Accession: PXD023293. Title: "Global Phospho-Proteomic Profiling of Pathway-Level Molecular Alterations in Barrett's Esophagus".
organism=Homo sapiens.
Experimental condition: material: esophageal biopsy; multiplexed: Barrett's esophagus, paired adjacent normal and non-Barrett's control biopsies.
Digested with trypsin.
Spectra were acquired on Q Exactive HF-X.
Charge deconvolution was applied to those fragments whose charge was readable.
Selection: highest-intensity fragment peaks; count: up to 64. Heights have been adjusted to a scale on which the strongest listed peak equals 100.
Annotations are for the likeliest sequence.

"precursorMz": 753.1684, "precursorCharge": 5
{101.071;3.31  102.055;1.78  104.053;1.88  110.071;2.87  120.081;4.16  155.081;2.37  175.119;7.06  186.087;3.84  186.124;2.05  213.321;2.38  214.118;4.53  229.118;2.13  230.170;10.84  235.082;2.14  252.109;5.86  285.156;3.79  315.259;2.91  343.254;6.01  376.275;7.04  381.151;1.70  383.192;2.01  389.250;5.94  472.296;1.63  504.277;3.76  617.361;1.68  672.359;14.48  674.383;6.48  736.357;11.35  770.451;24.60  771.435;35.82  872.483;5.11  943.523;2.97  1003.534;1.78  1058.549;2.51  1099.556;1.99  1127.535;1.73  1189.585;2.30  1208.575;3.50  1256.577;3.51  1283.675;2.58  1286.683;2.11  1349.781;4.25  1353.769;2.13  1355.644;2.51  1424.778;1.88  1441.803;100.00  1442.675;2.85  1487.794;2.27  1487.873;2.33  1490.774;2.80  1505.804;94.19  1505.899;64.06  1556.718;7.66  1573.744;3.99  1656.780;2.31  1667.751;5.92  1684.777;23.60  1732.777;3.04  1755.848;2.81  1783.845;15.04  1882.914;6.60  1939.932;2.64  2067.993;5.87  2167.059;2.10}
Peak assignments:
m/z 101.071: Imm-Q
m/z 102.055: Imm-E
m/z 104.053: Imm-M
m/z 110.071: Imm-H
m/z 120.081: Imm-F
m/z 175.119: y1+
m/z 186.124: y3-H2O++
m/z 230.170: tag ion
m/z 235.082: b2-NH3+
m/z 252.109: b2+
m/z 381.151: b3+
m/z 389.250: y3+
m/z 504.277: y4+
m/z 617.361: y5+
m/z 674.383: y6+
m/z 771.435: y7+
m/z 872.483: y8+
m/z 943.523: y9+
m/z 1058.549: y10+
m/z 1127.535: b7+
m/z 1256.577: b8+
m/z 1732.777: b12+
m/z 1755.848: y29++
Top candidate: NHEEEMK[TMT6plex]EFSNQVVGQVNVEM[Oxidation]DATPGIDLTR
Estimated confidence: 90%
Modified residues: a TMT 6/10/11-plex tag on K7 and oxidation on M21
Formula: C155[13C]4H254N43[15N]O57S2
Monoisotopic mass: 3760.7875 Da
Precursor mass error: +4.8 ppm
Intensity explained: 21%
Backbone bonds with an ion: 14 of 30
Species: Homo sapiens